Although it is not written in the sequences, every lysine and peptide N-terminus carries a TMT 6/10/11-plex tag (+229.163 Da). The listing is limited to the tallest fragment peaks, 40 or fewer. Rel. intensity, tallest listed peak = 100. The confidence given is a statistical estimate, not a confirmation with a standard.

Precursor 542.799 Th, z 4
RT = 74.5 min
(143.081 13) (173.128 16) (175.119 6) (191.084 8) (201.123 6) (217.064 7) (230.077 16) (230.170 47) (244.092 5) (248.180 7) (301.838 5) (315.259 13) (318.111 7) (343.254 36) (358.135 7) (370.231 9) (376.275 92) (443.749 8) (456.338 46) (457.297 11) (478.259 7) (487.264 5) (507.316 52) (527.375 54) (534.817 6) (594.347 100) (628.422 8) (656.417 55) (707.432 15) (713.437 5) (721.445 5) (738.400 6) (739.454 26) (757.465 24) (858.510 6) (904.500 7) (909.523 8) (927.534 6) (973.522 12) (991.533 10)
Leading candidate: ILAETM[+15.9949]SINDQLSMK
Probability: 0.99
Modified residues: oxidation on M6 | Formula: C87[13C]8H164N20[15N]2O30S2 | Monoisotopic mass: 2167.1634 Da | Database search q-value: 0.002 | Source protein: Paramyosin (A0A286QYA2) | Observed mass: 2167.167 Da | Order not shown by the fragments: I8-Q11
Ion assignments: 173.13 [internal SI-CO]; 201.12 [internal SI]; 230.08 [internal ND]; 230.17 [whole tag]; 244.09 [internal DQ]; 315.26 [a1+]; 343.25 [b1+]; 358.14 [internal NDQ]; 376.28 [y1+]; 456.34 [b2+]; 507.32 [y2+]; 527.38 [b3+]; 594.35 [y3+]; 628.42 [a4+]; 656.42 [b4+]; 707.43 [y4+]; 739.45 [b5-H2O+]; 757.47 [b5+]; 904.50 [b6+]; 927.53 [b7-CH4SO+]; 973.52 [b7-H2O+]; 991.53 [b7+]

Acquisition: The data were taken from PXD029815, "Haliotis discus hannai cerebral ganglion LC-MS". Origin (species): Haliotis discus hannai. Conditions of this sample: run type: fraction series; material: cerebral ganglion; time of day: 00:00 (group D) and 12:00 (group L) mixed in TMT set. The sample was digested using trypsin. Spectra were acquired by HCD fragmentation; the instrument was LTQ FT.